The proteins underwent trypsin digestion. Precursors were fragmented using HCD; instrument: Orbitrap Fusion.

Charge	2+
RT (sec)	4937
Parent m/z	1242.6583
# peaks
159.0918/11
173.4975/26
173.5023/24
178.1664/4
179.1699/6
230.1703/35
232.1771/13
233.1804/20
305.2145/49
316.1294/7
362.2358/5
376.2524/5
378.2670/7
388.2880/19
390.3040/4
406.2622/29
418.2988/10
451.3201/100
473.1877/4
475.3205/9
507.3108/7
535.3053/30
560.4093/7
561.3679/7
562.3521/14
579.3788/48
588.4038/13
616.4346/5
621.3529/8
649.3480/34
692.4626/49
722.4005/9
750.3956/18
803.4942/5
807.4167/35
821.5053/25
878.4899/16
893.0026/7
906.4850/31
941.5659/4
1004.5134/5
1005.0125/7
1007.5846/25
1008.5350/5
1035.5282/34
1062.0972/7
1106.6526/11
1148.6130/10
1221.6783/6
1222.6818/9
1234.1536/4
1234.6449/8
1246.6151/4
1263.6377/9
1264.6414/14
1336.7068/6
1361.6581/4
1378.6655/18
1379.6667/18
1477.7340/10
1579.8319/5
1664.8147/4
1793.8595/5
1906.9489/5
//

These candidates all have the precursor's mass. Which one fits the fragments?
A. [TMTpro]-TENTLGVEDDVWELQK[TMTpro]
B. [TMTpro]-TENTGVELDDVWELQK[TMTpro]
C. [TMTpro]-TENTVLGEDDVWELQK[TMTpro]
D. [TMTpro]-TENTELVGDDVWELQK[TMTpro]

[TMTpro]-TENTGVELDDVWELQK[TMTpro], candidate B. Count of matched b and y ions: 16 for A, 19 for B, 16 for C and 16 for D.

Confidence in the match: 0.99
Peak annotations: {"159.0918": "imm. W", "305.2145": "cleaved tag", "316.1294": "internal-WE", "378.2670": "a1", "406.2622": "b1", "451.3201": "y1", "473.1877": "internal-ELDD", "507.3108": "a2", "535.3053": "b2", "561.3679": "y2-18", "562.3521": "y2-17", "579.3788": "y2", "621.3529": "a3", "649.3480": "b3", "692.4626": "y3", "722.4005": "a4", "750.3956": "b4", "803.4942": "y4-18", "807.4167": "b5", "821.5053": "y4", "878.4899": "a6", "906.4850": "b6", "1007.5846": "y5", "1035.5282": "b7", "1106.6526": "y6", "1148.6130": "b8", "1221.6783": "y7", "1234.1536": "prec-17^2", "1234.6449": "prec-17^2 13C", "1246.6151": "b9-17", "1263.6377": "b9", "1336.7068": "y8", "1378.6655": "b10", "1379.6667": "b10 13C", "1477.7340": "b11"}